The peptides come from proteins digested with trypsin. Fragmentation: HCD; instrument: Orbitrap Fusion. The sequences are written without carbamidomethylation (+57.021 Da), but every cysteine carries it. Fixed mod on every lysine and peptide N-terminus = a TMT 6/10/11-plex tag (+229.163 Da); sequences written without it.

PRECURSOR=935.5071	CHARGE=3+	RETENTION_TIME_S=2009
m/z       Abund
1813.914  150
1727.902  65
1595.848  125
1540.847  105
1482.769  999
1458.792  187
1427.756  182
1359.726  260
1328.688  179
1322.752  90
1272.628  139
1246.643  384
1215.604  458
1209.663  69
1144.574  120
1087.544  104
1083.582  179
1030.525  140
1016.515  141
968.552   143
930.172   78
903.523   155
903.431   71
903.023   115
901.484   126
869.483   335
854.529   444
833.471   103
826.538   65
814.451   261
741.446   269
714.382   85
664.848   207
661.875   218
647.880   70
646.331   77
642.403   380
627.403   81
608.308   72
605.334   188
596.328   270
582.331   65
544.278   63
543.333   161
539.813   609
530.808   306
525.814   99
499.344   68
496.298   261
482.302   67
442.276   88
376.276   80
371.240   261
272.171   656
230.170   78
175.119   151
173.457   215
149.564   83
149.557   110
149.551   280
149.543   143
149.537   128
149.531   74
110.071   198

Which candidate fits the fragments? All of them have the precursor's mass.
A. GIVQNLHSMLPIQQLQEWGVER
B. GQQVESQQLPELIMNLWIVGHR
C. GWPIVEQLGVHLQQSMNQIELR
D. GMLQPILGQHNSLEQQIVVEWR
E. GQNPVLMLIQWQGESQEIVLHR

Answer: A

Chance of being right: 99%
Annotation:
y1 175.119
y5 646.331
y7 903.431
y8 1016.515
y9 1144.574
y10 1272.628
y12 1482.769
y13 1595.848
y15 1813.914
b3 499.344
b4 627.403
b5 741.446
b6 854.529
b7(2+) 496.298
b8(2+) 539.813
b9 1209.663
b9(2+) 605.334
b10 1322.752
b10(2+) 661.875
b8-H2O(2+) 530.808
b9-H2O(2+) 596.328
a6 826.538
imm. H 110.071
cleaved tag 230.170